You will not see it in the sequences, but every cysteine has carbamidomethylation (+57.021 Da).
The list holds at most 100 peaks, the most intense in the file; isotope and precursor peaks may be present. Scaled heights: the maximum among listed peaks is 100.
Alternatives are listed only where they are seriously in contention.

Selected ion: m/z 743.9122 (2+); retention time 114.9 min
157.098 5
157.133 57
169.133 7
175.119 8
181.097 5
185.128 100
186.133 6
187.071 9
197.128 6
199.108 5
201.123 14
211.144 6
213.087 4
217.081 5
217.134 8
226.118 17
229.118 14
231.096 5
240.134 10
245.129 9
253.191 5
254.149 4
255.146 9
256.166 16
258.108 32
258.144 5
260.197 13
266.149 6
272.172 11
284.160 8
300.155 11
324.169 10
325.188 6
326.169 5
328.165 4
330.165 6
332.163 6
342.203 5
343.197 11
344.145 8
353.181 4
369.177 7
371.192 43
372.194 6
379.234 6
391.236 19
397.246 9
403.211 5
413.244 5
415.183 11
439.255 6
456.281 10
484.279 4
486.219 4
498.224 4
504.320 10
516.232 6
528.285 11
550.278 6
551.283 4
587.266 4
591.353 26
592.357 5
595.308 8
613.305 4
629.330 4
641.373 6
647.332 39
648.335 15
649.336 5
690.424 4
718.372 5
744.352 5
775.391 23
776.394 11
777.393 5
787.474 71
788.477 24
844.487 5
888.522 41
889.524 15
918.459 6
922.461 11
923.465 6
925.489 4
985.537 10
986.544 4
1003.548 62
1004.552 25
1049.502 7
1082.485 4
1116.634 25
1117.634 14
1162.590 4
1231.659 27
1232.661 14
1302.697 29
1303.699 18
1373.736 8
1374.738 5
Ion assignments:
185.128: b2
787.474: y7
1003.548: y9
157.133: a2
371.192: b4
888.522: y8
258.108: int(AAD)
1302.697: y12
1231.659: y11
591.353: y5
1004.552: y9 isotope
1116.634: y10
788.477: y7 isotope
391.236: y3
1303.699: y12 isotope
256.166: b3
889.524: y8 isotope
229.118: int(DL)
1232.661: y11 isotope
1117.634: y10 isotope
201.123: int(SL)
260.197: y2
528.285: int(PVSLM)
300.155: int(ADL)
343.197: a4
415.183: int(ADLD)
985.537: y9-H2O
504.320: y4
456.281: a5
187.071: int(AD)
245.129: int(LM)
397.246: int(PVSL)
284.160: int(PVS)
1373.736: y13
344.145: int(DLD)
169.133: int(PV-CO)
186.133: b2 isotope
266.149: int(PVS-H2O)
641.373: int(PVSLML)
197.128: int(PV)
372.194: b4 isotope
330.165: int(LDT)
332.163: int(SLM)
217.081: int(DT)
199.108: int(TP)
1374.738: y13 isotope
592.357: y5 isotope
181.097: int(TP-H2O)
484.279: b5
986.544: y9-H2O isotope
690.424: y6
353.181: b4-H2O
Potential peptides:
1. LAADLDTPVSLMLK: very strong
Error: -1.0 ppm
Explained intensity: 72%
Observed mass: 1485.810 Da
Apparently also in the isolation window: GVTEPQPTFSTCFGAPFMPR [z=3] - b2 157.098, y1 175.119, b3 258.144, y2 272.172, y3 403.211, y4 550.278, y5 647.332, y6 718.372, y7 775.391, y8 922.461, y9 1082.485

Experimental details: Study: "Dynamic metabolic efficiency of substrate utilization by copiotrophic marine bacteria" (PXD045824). The study's record names Alteromonas macleodii and Ruegeria pomeroyi DSS-3. Conditions of this sample: strain: DSS-3; material: cells; medium: acetate. Proteins were cut into peptides with trypsin. The peptides were measured on Orbitrap Fusion.